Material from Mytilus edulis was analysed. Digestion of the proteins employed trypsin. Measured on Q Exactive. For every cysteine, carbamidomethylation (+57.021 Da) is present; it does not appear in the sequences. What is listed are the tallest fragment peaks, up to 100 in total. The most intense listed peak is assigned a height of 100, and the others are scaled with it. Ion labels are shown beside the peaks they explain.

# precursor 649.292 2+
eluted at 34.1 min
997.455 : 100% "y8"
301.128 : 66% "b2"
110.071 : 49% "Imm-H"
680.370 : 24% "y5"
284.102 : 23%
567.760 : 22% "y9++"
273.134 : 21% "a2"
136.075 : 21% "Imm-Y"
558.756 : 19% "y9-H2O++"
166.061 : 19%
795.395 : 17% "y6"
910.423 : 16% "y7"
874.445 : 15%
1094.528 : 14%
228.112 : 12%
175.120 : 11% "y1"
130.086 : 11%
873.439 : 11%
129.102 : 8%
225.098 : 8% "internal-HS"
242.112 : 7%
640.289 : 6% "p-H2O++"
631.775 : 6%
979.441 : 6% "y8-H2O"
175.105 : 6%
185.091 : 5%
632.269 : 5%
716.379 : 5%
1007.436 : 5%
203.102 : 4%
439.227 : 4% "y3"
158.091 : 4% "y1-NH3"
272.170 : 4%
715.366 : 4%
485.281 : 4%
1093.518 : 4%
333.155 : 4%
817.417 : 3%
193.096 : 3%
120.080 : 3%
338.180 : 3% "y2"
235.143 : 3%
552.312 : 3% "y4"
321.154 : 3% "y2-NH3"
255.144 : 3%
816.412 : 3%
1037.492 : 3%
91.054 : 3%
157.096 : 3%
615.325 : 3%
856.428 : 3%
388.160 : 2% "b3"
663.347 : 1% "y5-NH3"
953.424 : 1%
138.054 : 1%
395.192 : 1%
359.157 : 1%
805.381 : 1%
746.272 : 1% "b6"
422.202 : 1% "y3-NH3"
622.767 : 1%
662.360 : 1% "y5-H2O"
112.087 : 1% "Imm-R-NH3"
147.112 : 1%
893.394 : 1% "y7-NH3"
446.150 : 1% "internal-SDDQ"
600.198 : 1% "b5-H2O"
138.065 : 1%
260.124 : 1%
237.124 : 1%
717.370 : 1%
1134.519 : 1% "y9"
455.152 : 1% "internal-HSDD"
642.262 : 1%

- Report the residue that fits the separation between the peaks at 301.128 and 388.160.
  Taking the difference yields 87.032, in agreement with serine (S), residue mass 87.032.

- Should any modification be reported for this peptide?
  No modifications to list.

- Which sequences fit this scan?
  #1 YHSDDQLTYR (99%)
Likely also present: TTGYGTTEVNPR, charge 2, m/z 648.32; its peaks: b2 203.102, b3 260.124, y2 272.170, y4 485.281, y6 715.366, y7 816.412, y8 873.439, y10 1093.518